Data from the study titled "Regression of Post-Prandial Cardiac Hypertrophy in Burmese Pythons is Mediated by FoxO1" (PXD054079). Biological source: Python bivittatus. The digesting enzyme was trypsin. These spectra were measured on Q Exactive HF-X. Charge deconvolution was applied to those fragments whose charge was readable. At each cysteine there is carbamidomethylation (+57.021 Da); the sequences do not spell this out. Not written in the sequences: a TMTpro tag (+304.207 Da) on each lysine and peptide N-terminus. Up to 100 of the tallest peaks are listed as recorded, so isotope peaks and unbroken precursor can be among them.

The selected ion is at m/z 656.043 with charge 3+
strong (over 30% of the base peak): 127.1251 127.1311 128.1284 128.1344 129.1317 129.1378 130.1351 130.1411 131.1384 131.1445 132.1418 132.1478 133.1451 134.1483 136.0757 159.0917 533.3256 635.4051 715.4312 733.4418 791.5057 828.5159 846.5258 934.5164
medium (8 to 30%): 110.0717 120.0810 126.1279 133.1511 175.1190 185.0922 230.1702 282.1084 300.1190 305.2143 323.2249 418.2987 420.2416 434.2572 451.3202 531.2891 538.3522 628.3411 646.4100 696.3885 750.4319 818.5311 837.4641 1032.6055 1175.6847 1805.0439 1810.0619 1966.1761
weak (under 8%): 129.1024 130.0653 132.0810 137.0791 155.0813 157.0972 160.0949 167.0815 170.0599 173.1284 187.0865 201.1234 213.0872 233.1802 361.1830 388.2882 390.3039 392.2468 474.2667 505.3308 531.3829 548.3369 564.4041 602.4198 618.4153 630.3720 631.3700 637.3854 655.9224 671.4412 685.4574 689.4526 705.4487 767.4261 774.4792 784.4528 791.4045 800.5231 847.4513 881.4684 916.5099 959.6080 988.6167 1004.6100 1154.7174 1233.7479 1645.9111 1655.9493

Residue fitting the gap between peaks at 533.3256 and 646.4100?
The residue mass of leucine or isoleucine (L/I) is 113.0841, which matches the gap of 113.0844.

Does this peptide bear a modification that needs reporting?
No, none.

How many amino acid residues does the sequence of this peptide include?
The peptide has 12 residues.

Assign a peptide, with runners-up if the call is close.
* EVLSLWPSDPSK: high

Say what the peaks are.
[(126.1279, "tag reporter"), (127.1251, "tag reporter"), (127.1311, "tag reporter"), (128.1284, "tag reporter"), (128.1344, "tag reporter"), (129.1317, "tag reporter"), (129.1378, "tag reporter"), (130.1351, "tag reporter"), (130.1411, "tag reporter"), (131.1384, "tag reporter"), (131.1445, "tag reporter"), (132.1418, "tag reporter"), (132.1478, "tag reporter"), (133.1451, "tag reporter"), (133.1511, "tag reporter"), (134.1483, "tag reporter"), (157.0972, "internal PS-CO"), (159.0917, "Imm-W"), (160.0949, "Imm-W 13C"), (167.0815, "internal PS-H2O"), (173.1284, "internal LS-CO"), (185.0922, "internal PS"), (201.1234, "internal LS"), (213.0872, "internal DP"), (282.1084, "internal PSD-H2O"), (300.1190, "internal PSD"), (305.2143, "cleaved tag"), (434.2572, "b1+"), (451.3202, "y1+"), (505.3308, "a2+"), (533.3256, "b2+"), (538.3522, "y2+"), (618.4153, "a3+"), (635.4051, "y3+"), (646.4100, "b3+"), (705.4487, "a4+"), (715.4312, "b4-H2O+"), (733.4418, "b4+"), (750.4319, "y4+"), (818.5311, "a5+"), (828.5159, "b5-H2O+"), (837.4641, "y5+"), (846.5258, "b5+"), (916.5099, "y6-H2O+"), (934.5164, "y6+"), (1004.6100, "a6+"), (1032.6055, "b6+")]